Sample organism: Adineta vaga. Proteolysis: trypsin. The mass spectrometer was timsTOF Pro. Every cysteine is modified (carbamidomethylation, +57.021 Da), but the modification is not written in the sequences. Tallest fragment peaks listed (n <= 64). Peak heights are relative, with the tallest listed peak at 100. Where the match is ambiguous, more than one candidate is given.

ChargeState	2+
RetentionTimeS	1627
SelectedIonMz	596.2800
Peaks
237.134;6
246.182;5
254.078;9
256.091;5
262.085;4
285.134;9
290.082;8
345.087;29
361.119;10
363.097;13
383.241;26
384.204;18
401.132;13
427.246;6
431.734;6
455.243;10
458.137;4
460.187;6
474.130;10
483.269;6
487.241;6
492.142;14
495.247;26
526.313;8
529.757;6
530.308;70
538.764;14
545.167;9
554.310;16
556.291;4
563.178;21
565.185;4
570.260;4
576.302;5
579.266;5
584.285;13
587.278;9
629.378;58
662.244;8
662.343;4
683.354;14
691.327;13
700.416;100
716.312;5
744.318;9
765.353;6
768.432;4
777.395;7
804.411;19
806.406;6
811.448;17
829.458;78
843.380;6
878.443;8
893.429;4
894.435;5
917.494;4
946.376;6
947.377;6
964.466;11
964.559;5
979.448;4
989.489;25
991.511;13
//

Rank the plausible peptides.
  DSCEAVFHVK (confidence 99%)

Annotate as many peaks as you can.
237.134 int. HV, 246.182 y2, 262.085 int. CE-CO, 285.134 int. FH, 290.082 int. CE, 345.087 b3-H2O, 361.119 int. CEA, 363.097 b3, 383.241 y3, 384.204 int. VFH, 455.243 int. AVFH, 460.187 int. CEAV, 474.130 b4-H2O, 483.269 int. VFHV, 492.142 b4, 495.247 y8^2, 529.757 y9-H2O^2, 530.308 y4, 538.764 y9^2, 545.167 b5-H2O, 563.178 b5, 587.278 prec-H2O^2, 629.378 y5, 662.244 b6, 700.416 y6, 811.448 y7-H2O, 829.458 y7, 946.376 b8, 947.377 b8 M+1, 989.489 y8

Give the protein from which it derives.
non-specific serine/threonine protein kinase (EDS130_LOCUS4074, A0A813RT56, Adineta ricciae), residues 2823 to 2832; the same sequence is also encoded elsewhere (other genes: 2).